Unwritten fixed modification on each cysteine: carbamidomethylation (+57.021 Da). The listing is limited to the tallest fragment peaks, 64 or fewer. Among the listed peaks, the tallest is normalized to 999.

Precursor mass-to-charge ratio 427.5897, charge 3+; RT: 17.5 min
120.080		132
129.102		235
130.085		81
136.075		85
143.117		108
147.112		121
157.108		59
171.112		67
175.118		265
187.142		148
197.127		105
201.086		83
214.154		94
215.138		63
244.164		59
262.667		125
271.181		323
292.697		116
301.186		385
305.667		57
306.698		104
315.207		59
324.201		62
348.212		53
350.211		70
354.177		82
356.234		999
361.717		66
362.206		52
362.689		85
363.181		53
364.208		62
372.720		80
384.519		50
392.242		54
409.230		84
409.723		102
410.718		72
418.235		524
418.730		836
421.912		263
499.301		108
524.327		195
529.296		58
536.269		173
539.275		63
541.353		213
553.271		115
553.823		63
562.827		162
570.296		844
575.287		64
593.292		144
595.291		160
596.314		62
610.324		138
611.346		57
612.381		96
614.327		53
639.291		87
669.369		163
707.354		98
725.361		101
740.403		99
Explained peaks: 175.118 is y1 +R, 541.353 is y4 +PLR, 271.181 is y4++, 306.698 is y5++ +A, 356.234 is y6++ +V, 562.827 is y10++, 570.296 is b5, 669.369 is b6 +V, 740.403 is b7 +A, 553.823 is b10++ +PLR, 157.108 is y1-H2O, 524.327 is y4-NH3, 262.667 is y4-NH3++, 553.271 is b5-NH3, 410.718 is b8-NH3++, 421.912 is p-NH3+++, 143.117 is internal AV-CO, 171.112 is internal AV
Candidate sequences:
1. RQAVDVAPLRR	high, 99%
PTMs: none | Theoretical neutral mass: 1279.7473 Da | Mass error: -0.0 ppm | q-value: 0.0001 | Source protein: Small ribosomal subunit protein uS7 (rps-5, P49041) | Protein positions: 142-152 | Protein's organism: Caenorhabditis elegans | Measured neutral mass: 1279.747 Da | Order not shown by the fragments: Q2-D5, P8-R10

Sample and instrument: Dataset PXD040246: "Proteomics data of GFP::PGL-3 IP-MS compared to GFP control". The sample under study is from Caenorhabditis elegans. Conditions of this sample: material: embryos; treatment: heat stress (26 °C); extract: GFP-Trap immunoprecipitation. For digestion, trypsin was used. These are HCD spectra acquired on Orbitrap Exploris 480.